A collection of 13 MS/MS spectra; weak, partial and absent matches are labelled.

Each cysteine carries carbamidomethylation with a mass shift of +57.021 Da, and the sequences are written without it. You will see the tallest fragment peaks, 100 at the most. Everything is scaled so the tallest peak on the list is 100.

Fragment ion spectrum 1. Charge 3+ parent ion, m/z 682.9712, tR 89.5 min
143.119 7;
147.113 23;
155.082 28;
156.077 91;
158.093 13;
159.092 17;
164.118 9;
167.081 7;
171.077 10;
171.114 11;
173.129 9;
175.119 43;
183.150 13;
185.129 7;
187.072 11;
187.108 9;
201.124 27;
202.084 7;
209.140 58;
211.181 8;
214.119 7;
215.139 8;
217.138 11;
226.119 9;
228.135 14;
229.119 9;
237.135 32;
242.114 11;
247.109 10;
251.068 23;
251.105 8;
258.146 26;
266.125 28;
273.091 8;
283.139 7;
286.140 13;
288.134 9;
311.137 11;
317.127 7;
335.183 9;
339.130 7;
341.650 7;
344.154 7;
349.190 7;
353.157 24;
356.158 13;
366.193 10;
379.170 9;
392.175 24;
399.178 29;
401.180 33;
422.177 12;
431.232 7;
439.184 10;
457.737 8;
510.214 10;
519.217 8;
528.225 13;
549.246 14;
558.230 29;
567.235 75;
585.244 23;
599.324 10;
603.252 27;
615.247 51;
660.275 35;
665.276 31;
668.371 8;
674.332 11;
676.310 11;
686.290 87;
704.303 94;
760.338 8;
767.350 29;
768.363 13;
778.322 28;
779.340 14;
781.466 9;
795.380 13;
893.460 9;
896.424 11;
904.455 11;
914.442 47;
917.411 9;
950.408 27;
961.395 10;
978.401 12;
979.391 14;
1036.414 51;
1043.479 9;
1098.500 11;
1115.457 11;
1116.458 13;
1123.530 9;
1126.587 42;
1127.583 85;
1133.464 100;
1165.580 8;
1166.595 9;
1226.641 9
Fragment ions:
156.077 → y1
399.178 → y3
528.225 → y4
615.247 → y5
778.322 → y6
979.391 → y8
1036.414 → y9
1133.464 → y10
567.235 → y10²⁺
266.125 → b3
353.157 → b4
603.252 → b6
704.303 → b7
401.180 → b8²⁺
914.442 → b9
760.338 → b15²⁺
510.214 → y4-H2O
1115.457 → y10-H2O
558.230 → y10-H2O²⁺
422.177 → b5-H2O
585.244 → b6-H2O
686.290 → b7-H2O
392.175 → b8-H2O²⁺
896.424 → b9-H2O
676.310 → a7
155.082 → internal PG
187.072 → internal EG
202.084 → internal SN
242.114 → internal PGS
251.105 → internal SY
356.158 → internal PGSN
439.184 → internal SSYT
519.217 → internal PGSNY
159.092 → imm(W)
1116.458 → y10-H2O+i
Top candidate: AGHSSYTPLPGSNYSEGWH
Certainty: very strong

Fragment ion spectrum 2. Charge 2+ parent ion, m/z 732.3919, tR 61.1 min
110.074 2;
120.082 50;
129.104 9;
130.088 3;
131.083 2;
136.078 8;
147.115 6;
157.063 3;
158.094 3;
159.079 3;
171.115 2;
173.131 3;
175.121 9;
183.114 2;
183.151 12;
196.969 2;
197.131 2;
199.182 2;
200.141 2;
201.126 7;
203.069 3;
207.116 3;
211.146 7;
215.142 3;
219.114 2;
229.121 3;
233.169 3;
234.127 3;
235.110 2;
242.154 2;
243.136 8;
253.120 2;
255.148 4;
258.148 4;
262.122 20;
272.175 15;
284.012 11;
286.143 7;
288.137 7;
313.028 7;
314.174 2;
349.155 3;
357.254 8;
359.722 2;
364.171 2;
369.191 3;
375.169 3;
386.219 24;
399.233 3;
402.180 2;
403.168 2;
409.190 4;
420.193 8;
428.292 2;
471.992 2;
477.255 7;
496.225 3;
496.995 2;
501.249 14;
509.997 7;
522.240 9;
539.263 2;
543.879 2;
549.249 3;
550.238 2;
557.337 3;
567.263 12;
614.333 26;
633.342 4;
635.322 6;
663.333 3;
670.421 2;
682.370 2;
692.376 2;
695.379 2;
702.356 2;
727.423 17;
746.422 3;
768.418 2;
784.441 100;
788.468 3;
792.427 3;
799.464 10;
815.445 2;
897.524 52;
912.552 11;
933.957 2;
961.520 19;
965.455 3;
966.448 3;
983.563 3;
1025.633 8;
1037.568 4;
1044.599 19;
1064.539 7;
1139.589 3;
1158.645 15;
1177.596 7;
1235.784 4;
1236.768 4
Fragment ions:
175.121 → y1
272.175 → y2
386.219 → y3
501.249 → y4
614.333 → y5
727.423 → y6
784.441 → y7
897.524 → y8
1044.599 → y9
1158.645 → y10
159.079 → b2
420.193 → b4
567.263 → b5
158.094 → y1-NH3
255.148 → y2-NH3
369.191 → y3-NH3
288.137 → b3-H2O
402.180 → b4-H2O
403.168 → b4-NH3
549.249 → b5-H2O
550.238 → b5-NH3
131.083 → a2
171.115 → internal LG
201.126 → internal LD-CO
207.116 → internal SF-CO
229.121 → internal LD
234.127 → internal FN-CO
235.110 → internal SF
262.122 → internal FN
349.155 → internal SFN
409.190 → internal FNF
496.225 → internal SFNF
120.082 → imm(F)
Top candidate: ASFNFLGLLDNPR
Certainty: very strong

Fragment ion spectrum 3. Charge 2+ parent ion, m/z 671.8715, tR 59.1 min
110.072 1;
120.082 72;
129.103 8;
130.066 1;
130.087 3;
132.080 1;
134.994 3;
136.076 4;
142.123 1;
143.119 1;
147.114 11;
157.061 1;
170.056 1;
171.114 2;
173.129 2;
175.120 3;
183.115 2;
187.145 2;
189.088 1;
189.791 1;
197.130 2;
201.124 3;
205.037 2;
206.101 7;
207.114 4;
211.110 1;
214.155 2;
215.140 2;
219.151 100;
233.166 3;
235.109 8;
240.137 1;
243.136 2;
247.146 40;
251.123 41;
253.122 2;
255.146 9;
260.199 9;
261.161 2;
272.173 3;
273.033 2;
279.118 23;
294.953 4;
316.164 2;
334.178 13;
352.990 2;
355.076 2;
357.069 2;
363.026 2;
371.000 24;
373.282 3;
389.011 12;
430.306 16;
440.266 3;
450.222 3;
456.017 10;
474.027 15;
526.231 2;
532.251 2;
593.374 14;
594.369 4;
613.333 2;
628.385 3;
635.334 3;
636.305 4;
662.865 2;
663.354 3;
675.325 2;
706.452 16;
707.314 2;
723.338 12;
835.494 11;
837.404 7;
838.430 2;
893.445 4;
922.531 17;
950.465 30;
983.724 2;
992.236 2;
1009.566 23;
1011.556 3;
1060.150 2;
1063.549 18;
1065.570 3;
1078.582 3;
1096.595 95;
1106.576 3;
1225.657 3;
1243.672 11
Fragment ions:
147.114 → y1
260.199 → y2
373.282 → y3
430.306 → y4
593.374 → y5
706.452 → y6
835.494 → y7
922.531 → y8
1009.566 → y9
1096.595 → y10
1243.672 → y11
247.146 → b2
334.178 → b3
129.103 → y1-H2O
130.087 → y1-NH3
1078.582 → y10-H2O
1225.657 → y11-H2O
613.333 → y11-H2O²⁺
316.164 → b3-H2O
219.151 → a2
662.865 → p-H2O²⁺
663.354 → p-NH3²⁺
143.119 → internal GL-CO
171.114 → internal GL
207.114 → internal FS-CO
215.140 → internal EI-CO
235.109 → internal FS
243.136 → internal EI
120.082 → imm(F)
136.076 → imm(Y)
Top candidate: VFSSSEIYGLIK
Certainty: very strong

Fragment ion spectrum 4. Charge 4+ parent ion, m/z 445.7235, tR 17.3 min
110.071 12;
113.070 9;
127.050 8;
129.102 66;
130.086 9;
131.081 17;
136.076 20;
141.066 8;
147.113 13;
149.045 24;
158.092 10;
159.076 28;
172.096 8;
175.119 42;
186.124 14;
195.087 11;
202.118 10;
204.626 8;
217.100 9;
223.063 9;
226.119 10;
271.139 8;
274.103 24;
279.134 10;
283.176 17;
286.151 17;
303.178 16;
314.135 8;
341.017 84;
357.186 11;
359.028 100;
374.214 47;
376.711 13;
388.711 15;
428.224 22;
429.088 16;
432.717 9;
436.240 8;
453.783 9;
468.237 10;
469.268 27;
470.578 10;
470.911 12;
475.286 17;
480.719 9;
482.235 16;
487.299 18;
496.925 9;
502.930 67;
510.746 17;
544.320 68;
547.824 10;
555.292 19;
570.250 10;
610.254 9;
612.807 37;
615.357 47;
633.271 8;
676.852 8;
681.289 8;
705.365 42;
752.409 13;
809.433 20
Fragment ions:
175.119 → y1
303.178 → y3
374.214 → y4
487.299 → y5
544.320 → y6
615.357 → y7
752.409 → y8
376.711 → y8²⁺
809.433 → y9
469.268 → y10²⁺
555.292 → y12²⁺
612.807 → y13²⁺
676.852 → y14²⁺
705.365 → y15²⁺
470.578 → y15³⁺
502.930 → y16³⁺
159.076 → b2
274.103 → b3
158.092 → y1-NH3
286.151 → y3-NH3
357.186 → y4-NH3
141.066 → b2-H2O
131.081 → a2
186.124 → internal GK
195.087 → internal GH
283.176 → internal PGK
570.250 → internal PGKN[Deamidated]GD
110.071 → imm(H)
470.911 → y15³⁺+i
Top candidate: TGDPGKN[Deamidated]GDKGHAGLAGAR
Certainty: very strong

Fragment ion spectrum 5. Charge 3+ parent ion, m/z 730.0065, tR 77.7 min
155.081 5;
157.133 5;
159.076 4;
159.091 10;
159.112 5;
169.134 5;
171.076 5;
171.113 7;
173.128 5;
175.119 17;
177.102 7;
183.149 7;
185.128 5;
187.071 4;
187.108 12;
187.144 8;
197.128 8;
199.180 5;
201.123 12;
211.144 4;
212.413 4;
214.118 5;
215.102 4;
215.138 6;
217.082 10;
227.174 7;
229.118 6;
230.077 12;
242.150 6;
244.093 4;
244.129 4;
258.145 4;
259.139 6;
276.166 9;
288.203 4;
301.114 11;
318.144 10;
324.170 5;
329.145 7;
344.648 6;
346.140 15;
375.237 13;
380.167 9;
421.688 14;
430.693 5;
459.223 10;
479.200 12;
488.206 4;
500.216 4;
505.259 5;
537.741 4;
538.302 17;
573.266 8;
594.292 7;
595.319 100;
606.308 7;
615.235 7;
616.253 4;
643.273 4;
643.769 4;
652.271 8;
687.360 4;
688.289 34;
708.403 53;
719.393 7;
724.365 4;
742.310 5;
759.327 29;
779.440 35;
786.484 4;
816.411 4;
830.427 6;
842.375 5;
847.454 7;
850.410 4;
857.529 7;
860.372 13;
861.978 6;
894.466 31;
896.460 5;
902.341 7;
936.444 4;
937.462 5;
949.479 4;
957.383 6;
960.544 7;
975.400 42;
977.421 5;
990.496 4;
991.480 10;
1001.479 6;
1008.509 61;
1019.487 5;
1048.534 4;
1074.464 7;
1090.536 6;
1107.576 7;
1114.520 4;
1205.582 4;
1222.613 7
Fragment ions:
175.119 → y1
276.166 → y2
375.237 → y3
538.302 → y4
595.319 → y5
708.403 → y6
779.440 → y7
894.466 → y8
1008.509 → y9
1107.576 → y10
1222.613 → y11
259.139 → y2-NH3
990.496 → y9-H2O
991.480 → y9-NH3
1205.582 → y11-NH3
242.150 → internal ALG
301.114 → internal NDA
329.145 → internal DVN
Top candidate: [Acetyl]-M[Oxidation]DFINDATDVNDALGYVTR
Certainty: strong
Likely interfering peptide: SVGIGDVDDQQLIQITGTAEK [z=3] - b2 187.108, b3 244.129, y5 505.259, y6 606.308, y7 719.393, y8 847.454

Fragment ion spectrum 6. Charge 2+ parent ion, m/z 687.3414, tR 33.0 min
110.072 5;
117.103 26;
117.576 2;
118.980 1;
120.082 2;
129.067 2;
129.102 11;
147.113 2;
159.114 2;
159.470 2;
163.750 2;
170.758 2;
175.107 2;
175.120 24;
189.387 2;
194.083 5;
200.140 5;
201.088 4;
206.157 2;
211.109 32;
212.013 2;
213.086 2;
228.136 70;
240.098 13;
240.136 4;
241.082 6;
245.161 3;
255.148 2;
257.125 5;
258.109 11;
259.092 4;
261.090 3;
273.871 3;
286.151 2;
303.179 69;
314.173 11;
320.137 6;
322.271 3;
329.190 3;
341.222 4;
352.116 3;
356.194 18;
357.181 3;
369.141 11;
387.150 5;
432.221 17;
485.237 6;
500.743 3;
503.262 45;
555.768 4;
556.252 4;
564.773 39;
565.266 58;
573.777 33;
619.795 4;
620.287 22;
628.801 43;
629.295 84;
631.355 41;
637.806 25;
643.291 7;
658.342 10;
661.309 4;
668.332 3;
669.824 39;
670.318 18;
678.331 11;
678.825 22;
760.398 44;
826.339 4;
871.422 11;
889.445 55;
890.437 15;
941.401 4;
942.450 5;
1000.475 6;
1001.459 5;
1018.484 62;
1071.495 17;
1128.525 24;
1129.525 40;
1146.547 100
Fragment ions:
175.120 → y1
303.179 → y2
432.221 → y3
503.262 → y4
631.355 → y5
760.398 → y6
889.445 → y7
1018.484 → y8
1146.547 → y9
573.777 → y9²⁺
637.806 → y10²⁺
228.136 → b2
356.194 → b3
485.237 → b4
871.422 → b7
942.450 → b8
1071.495 → b9
286.151 → y2-NH3
1000.475 → y8-H2O
1001.459 → y8-NH3
500.743 → y8-H2O²⁺
1128.525 → y9-H2O
1129.525 → y9-NH3
564.773 → y9-H2O²⁺
565.266 → y9-NH3²⁺
628.801 → y10-H2O²⁺
629.295 → y10-NH3²⁺
211.109 → b2-NH3
200.140 → a2
678.331 → p-H2O²⁺
678.825 → p-NH3²⁺
201.088 → internal AE
240.098 → internal QE-H2O
241.082 → internal EE-H2O
257.125 → internal QQ
258.109 → internal QE
259.092 → internal EE
369.141 → internal QEE-H2O
387.150 → internal QEE
Top candidate: VQQEEEKAEQR
Certainty: very strong

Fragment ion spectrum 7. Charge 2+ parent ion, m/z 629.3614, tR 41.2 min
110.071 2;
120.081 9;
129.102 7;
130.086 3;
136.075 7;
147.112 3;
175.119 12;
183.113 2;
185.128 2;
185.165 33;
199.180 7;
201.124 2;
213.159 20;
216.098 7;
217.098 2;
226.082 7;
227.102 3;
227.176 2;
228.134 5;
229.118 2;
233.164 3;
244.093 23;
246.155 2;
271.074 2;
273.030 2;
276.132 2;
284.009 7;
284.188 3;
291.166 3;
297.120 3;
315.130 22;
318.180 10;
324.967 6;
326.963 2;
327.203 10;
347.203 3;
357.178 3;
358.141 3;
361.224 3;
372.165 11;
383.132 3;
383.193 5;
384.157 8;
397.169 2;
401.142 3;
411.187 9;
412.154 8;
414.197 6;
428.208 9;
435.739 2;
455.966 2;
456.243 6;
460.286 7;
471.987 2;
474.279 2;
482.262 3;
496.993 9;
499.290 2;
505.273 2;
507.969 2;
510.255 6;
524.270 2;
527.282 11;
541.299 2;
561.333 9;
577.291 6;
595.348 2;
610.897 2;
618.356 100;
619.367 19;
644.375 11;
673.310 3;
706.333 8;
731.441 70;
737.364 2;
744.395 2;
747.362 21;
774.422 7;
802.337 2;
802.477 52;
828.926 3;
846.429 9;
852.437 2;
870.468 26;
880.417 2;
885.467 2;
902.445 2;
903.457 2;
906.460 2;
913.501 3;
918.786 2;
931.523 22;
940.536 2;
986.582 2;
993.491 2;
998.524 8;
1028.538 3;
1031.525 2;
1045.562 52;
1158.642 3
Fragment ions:
175.119 → y1
246.155 → y2
347.203 → y3
460.286 → y4
561.333 → y5
618.356 → y6
731.441 → y7
802.477 → y8
931.523 → y9
1045.562 → y10
1158.642 → y11
213.159 → b2
327.203 → b3
456.243 → b4
527.282 → b5
913.501 → y9-H2O
1028.538 → y10-NH3
510.255 → b5-NH3
185.165 → a2
499.290 → a5
185.128 → internal AI
216.098 → internal NE-CO
226.082 → internal NE-H2O
228.134 → internal LN
244.093 → internal NE
297.120 → internal NEA-H2O
315.130 → internal NEA
357.178 → internal LNE
Top candidate: VLNEAIGTLTAR
Certainty: very strong

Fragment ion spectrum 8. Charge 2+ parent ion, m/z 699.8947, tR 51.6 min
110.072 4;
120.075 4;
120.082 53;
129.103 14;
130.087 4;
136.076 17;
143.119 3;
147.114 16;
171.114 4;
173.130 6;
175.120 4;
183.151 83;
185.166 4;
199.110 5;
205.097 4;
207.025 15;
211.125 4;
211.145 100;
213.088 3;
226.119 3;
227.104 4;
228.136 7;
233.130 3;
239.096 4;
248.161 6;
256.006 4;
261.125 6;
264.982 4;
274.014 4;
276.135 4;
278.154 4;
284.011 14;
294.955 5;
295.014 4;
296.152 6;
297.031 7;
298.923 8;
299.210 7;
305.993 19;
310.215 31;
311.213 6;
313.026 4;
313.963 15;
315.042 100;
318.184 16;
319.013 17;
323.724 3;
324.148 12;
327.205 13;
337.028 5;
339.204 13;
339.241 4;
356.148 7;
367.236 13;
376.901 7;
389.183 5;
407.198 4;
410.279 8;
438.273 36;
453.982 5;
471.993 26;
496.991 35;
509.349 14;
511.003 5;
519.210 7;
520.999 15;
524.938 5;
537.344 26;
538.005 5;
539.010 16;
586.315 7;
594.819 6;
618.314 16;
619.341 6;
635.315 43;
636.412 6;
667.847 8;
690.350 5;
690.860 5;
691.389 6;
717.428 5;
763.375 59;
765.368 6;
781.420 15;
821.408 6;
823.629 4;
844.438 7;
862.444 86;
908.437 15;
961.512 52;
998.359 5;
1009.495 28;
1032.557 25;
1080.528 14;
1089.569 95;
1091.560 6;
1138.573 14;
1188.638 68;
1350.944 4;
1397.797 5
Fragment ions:
175.120 → y1
635.315 → y6
763.375 → y7
862.444 → y8
961.512 → y9
1032.557 → y10
1089.569 → y11
1188.638 → y12
594.819 → y12²⁺
211.145 → b2
310.215 → b3
367.236 → b4
438.273 → b5
537.344 → b6
636.412 → b7
844.438 → y8-H2O
586.315 → y12-NH3²⁺
183.151 → a2
339.241 → a4
410.279 → a5
509.349 → a6
143.119 → internal AV-CO
171.114 → internal AV
228.136 → internal VQ
327.205 → internal VVQ
Top candidate: PLVGAVVQGTNSTR
Certainty: very strong

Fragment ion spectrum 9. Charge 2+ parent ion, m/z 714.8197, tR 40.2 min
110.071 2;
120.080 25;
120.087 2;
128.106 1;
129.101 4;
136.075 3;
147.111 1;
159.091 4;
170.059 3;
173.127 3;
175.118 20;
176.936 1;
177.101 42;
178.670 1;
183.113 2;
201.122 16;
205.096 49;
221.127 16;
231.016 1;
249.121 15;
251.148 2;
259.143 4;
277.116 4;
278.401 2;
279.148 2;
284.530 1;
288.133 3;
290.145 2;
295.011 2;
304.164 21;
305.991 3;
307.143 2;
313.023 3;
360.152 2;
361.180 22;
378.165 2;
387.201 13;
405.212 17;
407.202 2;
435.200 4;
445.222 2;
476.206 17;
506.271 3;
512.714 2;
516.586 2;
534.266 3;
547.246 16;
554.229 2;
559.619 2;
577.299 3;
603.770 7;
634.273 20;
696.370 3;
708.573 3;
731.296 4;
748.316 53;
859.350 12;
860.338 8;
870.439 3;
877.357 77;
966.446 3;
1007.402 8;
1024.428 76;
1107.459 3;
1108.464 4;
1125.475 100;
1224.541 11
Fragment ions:
175.118 → y1
290.145 → y2
361.180 → y3
476.206 → y4
547.246 → y5
634.273 → y6
748.316 → y7
877.357 → y8
1024.428 → y9
512.714 → y9²⁺
1125.475 → y10
1224.541 → y11
205.096 → b2
304.164 → b3
405.212 → b4
731.296 → y7-NH3
859.350 → y8-H2O
860.338 → y8-NH3
1007.402 → y9-NH3
1107.459 → y10-H2O
554.229 → y10-H2O²⁺
603.770 → y11-H2O²⁺
387.201 → b4-H2O
534.266 → b5-H2O
177.101 → a2
173.127 → internal VT-CO
183.113 → internal VT-H2O
201.122 → internal VT
221.127 → internal TF-CO
249.121 → internal TF
277.116 → internal FE
360.152 → internal TFE-H2O
378.165 → internal TFE
120.080 → imm(F)
1108.464 → y10-H2O+i
Top candidate: GFVTFENSADADR
Certainty: very strong

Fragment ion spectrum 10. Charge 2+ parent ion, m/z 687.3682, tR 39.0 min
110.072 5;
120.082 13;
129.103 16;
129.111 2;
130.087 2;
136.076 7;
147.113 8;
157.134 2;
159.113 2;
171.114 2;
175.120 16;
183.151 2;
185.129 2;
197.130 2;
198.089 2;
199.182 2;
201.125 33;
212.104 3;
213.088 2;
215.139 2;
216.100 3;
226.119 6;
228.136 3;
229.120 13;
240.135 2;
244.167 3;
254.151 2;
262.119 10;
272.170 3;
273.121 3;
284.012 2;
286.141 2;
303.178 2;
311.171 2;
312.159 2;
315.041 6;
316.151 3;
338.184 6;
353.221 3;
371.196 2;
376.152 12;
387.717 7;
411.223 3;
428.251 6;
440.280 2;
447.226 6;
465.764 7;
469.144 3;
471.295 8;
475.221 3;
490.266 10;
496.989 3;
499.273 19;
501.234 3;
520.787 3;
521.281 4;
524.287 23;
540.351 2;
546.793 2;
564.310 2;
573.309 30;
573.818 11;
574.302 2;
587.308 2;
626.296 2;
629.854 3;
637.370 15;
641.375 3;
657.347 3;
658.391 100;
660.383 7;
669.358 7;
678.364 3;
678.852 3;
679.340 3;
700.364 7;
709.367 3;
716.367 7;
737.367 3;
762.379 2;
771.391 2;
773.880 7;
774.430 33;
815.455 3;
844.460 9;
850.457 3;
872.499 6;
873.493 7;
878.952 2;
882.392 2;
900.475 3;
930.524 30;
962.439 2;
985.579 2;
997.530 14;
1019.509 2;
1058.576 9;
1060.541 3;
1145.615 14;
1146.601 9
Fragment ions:
175.120 → y1
338.184 → y2
524.287 → y4
637.370 → y5
774.430 → y6
387.717 → y6²⁺
873.493 → y7
930.524 → y8
465.764 → y8²⁺
1058.576 → y9
1145.615 → y10
573.309 → y10²⁺
629.854 → y11²⁺
229.120 → b2
316.151 → b3
501.234 → b5
737.367 → b7
850.457 → b8
428.251 → y7-H2O²⁺
520.787 → y9-H2O²⁺
521.281 → y9-NH3²⁺
564.310 → y10-H2O²⁺
1019.509 → b10-NH3
201.125 → a2
709.367 → a7
678.364 → p-H2O²⁺
678.852 → p-NH3²⁺
198.089 → internal SQ-H2O
216.100 → internal SQ
273.121 → internal SQG
110.072 → imm(H)
136.076 → imm(Y)
Top candidate: DISQGVHISVYR
Certainty: very strong

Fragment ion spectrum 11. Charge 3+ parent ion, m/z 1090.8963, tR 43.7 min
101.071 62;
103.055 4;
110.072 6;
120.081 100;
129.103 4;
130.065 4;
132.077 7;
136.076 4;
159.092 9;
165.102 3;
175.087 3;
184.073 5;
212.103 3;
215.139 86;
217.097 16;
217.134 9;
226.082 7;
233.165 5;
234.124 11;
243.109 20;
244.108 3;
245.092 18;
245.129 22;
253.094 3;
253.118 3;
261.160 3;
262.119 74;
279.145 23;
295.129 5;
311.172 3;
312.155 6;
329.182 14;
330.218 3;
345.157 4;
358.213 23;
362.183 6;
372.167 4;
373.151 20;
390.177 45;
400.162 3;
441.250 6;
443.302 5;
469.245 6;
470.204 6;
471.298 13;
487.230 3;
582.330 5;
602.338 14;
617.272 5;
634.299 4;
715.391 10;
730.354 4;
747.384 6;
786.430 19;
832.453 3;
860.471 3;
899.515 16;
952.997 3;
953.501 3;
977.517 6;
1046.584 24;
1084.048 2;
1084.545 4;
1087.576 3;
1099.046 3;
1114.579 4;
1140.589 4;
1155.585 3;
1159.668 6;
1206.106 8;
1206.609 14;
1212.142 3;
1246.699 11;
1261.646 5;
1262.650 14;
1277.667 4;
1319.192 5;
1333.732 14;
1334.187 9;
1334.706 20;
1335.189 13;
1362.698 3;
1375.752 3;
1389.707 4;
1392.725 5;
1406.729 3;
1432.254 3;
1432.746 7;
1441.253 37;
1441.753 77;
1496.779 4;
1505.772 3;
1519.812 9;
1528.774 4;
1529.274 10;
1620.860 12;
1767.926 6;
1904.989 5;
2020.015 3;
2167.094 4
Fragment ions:
215.139 → y2
329.182 → y3
715.391 → y6
786.430 → y7
899.515 → y8
1046.584 → y9
1159.668 → y10
1246.699 → y11
1333.732 → y12
1519.812 → y13
1620.860 → y14
1767.926 → y15
1904.989 → y16
952.997 → y16²⁺
2020.015 → y17
2167.094 → y18
1084.048 → y18²⁺
1140.589 → y19²⁺
1206.106 → y20²⁺
1262.650 → y21²⁺
1319.192 → y22²⁺
1392.725 → y23²⁺
1441.253 → y24²⁺
262.119 → b2
390.177 → b3
487.230 → b4
634.299 → b5
747.384 → b6
860.471 → b7
1528.774 → b25²⁺
311.172 → y3-H2O
312.155 → y3-NH3
1432.254 → y24-H2O²⁺
1432.746 → y24-NH3²⁺
1496.779 → y25-NH3²⁺
244.108 → b2-H2O
245.092 → b2-NH3
372.167 → b3-H2O
373.151 → b3-NH3
470.204 → b4-NH3
617.272 → b5-NH3
730.354 → b6-NH3
1087.576 → b9-NH3
234.124 → a2
362.183 → a3
212.103 → internal NP
217.134 → internal PF-CO
233.165 → internal FI-CO
243.109 → internal NQ
245.129 → internal PF
253.094 → internal DH
261.160 → internal FI
345.157 → internal VMN
358.213 → internal PFI
400.162 → internal FDH
471.298 → internal PFII
602.338 → internal PFIIM
101.071 → imm(Q)
110.072 → imm(H)
120.081 → imm(F)
159.092 → imm(W)
953.501 → y16²⁺+i
1084.545 → y18²⁺+i
1206.609 → y20²⁺+i
1441.753 → y24²⁺+i
1529.274 → b25²⁺+i
Top candidate: FNQPFIIMIFDHFTWSSLFLARVMNPV
Certainty: very strong

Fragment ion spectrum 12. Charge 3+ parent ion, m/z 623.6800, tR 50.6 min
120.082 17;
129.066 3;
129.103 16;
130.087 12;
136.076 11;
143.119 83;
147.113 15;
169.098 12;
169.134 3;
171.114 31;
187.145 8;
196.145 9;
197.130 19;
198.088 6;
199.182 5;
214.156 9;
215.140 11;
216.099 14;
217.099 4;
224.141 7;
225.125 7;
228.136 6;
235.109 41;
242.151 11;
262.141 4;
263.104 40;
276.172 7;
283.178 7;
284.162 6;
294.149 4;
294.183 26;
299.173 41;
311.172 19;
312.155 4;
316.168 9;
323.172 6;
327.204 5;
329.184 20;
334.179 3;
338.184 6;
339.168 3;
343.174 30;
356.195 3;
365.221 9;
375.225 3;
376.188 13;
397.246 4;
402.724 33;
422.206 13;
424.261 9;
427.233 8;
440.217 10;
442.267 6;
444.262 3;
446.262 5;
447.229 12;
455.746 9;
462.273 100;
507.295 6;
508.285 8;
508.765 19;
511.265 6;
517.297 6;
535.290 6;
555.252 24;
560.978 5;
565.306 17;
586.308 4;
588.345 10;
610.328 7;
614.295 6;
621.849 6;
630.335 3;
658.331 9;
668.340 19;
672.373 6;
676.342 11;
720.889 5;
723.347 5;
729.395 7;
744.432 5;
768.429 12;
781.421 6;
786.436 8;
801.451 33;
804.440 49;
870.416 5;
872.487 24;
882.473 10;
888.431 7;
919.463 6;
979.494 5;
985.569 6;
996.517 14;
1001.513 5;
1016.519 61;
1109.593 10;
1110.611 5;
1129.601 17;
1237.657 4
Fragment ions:
147.113 → y1
294.183 → y2
365.221 → y3
462.273 → y4
804.440 → y7
402.724 → y7²⁺
919.463 → y8
1016.519 → y9
508.765 → y9²⁺
1129.601 → y10
565.306 → y10²⁺
621.849 → y11²⁺
672.373 → y12²⁺
729.395 → y13²⁺
171.114 → b2
299.173 → b3
129.103 → y1-H2O
130.087 → y1-NH3
276.172 → y2-H2O
444.262 → y4-H2O
786.436 → y7-H2O
508.285 → b5-H2O
610.328 → b6-NH3
143.119 → a2
169.098 → internal PA
187.145 → internal TI-CO
197.130 → internal TI-H2O
198.088 → internal NT-H2O
214.156 → internal IQ-CO
215.140 → internal TI
216.099 → internal NT
228.136 → internal LN
242.151 → internal IQ
311.172 → internal LNT-H2O
316.168 → internal PAF
329.184 → internal LNT
343.174 → internal DAR
356.195 → internal QLN
442.267 → internal LNTI
555.252 → internal PDARD
120.082 → imm(F)
Top candidate: GIQLNTILPDARDPAFK
Certainty: very strong

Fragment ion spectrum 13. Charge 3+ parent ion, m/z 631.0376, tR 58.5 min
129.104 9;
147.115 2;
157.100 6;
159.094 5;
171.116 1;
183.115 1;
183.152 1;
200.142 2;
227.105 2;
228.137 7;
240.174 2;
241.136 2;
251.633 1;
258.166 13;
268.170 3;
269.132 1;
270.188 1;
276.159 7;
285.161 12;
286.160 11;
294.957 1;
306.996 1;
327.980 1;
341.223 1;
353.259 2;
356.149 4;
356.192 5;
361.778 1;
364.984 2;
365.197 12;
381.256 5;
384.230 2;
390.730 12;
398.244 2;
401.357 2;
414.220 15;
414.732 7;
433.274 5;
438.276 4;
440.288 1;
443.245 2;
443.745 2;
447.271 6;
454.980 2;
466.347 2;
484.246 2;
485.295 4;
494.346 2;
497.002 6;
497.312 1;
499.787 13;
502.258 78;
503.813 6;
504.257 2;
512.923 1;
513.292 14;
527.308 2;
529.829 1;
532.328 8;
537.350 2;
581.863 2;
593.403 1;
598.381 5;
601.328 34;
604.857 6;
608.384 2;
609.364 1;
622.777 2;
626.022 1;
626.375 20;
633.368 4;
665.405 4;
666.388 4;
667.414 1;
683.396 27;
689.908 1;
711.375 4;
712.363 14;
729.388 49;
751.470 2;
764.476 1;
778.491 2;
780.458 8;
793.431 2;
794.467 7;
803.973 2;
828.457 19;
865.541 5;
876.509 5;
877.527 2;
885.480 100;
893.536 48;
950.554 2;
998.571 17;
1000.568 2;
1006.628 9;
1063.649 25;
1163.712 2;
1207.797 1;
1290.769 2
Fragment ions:
147.115 → y1
276.159 → y2
286.160 → b2
414.220 → b3
513.292 → b4
626.375 → b5
683.396 → b6
780.458 → b7
893.536 → b8
1006.628 → b9
1063.649 → b10
1290.769 → b12
129.104 → y1-H2O
876.509 → b8-NH3
258.166 → a2
485.295 → a4
598.381 → a5
865.541 → a8
268.170 → internal LGP
270.188 → internal VLG
285.161 → internal GVQ
341.223 → internal QVL
381.256 → internal LGPL
384.230 → internal GVQV
398.244 → internal QVLG
608.384 → internal PLIGVQ
159.094 → imm(W)
Top candidate: WVQVLGPLIGVQVPKEK as its M+1 isotope
Certainty: weak
Alternative assignments: WVQVLGPLIGVQ[Deamidated]VPKEK (very weak)
A deamidated peptide is hard to tell from a heavier isotope of the unmodified one.

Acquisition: The sample originates from Homo sapiens. Fragmentation: HCD.